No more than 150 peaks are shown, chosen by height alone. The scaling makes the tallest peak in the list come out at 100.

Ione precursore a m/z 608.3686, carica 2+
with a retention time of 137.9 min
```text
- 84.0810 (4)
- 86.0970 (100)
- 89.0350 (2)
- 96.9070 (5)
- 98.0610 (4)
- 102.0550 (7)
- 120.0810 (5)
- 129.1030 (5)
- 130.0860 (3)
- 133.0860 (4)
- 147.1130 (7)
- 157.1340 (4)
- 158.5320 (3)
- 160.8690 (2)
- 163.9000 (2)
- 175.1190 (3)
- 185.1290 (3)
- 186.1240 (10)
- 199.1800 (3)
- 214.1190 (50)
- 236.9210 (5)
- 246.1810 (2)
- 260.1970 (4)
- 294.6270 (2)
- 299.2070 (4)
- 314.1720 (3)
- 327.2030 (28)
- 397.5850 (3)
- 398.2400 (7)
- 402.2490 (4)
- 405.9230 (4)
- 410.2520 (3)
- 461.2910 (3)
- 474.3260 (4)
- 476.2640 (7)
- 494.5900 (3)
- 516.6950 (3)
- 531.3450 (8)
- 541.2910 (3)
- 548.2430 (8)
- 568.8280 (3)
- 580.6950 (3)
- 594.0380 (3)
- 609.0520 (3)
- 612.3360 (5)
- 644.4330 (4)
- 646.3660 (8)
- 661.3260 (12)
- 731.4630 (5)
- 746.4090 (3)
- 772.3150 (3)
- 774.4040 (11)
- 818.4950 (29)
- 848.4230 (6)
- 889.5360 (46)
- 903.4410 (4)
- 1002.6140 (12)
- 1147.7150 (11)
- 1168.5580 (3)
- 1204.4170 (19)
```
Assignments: {"84.0810": "immonium K-NH3", "86.0970": "immonium L/I", "129.1030": "y1-H2O", "130.0860": "y1-NH3", "147.1130": "y1", "157.1340": "int. IA-CO", "185.1290": "int. IA", "186.1240": "a2", "214.1190": "b2", "260.1970": "y2", "299.2070": "a3", "327.2030": "b3", "398.2400": "b4", "474.3260": "y4", "531.3450": "y5", "644.4330": "y6", "731.4630": "y7", "818.4950": "y8", "889.5360": "y9", "1002.6140": "y10"}
Peptide call: [Carbamyl]-GIIASSIGTILK
Match confidence: fairly confident
Lower-ranked matches: none close
Modified residues: carbamylation on the N-terminus
Calculated mass: 1214.7234 Da
Mass error: -0.7 ppm
Bond coverage: 9 of 11
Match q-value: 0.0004
Taxon: Rattus norvegicus
Measured neutral mass: 1214.723 Da
Order taken from the database: G1-I2, T9-I10

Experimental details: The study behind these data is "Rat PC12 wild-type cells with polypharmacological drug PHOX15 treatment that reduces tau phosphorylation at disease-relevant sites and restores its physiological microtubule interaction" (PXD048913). organism=Rattus norvegicus. The study tests whether the 2-phenyloxazole compound PHOX15, which inhibits tau aggregation and the tau kinases GSK3β and Cdk5, changes protein levels and phosphorylation in neuronal cells. Neuronally differentiated rat PC12 cells were treated with PHOX15 or DMSO carrier and analysed by label-free proteomics and TiO2-enriched phosphoproteomics. The digest was prepared with trypsin. The mass spectrometer was Q Exactive.